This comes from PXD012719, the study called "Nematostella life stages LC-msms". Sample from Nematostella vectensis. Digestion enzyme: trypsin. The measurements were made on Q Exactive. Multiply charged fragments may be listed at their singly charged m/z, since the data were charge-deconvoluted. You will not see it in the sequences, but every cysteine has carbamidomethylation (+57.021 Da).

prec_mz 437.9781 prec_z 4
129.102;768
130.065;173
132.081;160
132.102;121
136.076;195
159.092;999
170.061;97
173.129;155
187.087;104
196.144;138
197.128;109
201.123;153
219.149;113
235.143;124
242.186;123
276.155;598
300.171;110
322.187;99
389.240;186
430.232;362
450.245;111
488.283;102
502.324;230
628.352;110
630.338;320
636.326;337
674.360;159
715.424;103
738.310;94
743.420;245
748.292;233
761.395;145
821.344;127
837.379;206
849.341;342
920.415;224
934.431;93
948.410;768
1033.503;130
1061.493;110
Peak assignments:
276.155 → y2
389.240 → y3
502.324 → y4
201.123 → b2
948.410 → b9
1061.493 → b10
173.129 → a2
920.415 → a9
1033.503 → a10
159.092 → W immonium
Proposed sequence: VTCAHGHGQIWLIKE
Match probability: 0.90
Modified residues: only the fixed ones
Formula: C78H121N23O21S
Monoisotopic mass: 1747.8828 Da
Share of listed intensity explained: 39%
Bonds covered: 6 of 14
Organism: Nematostella vectensis
Order not fixed by the main ion series: V1-T2, C3-Q9, K14-E15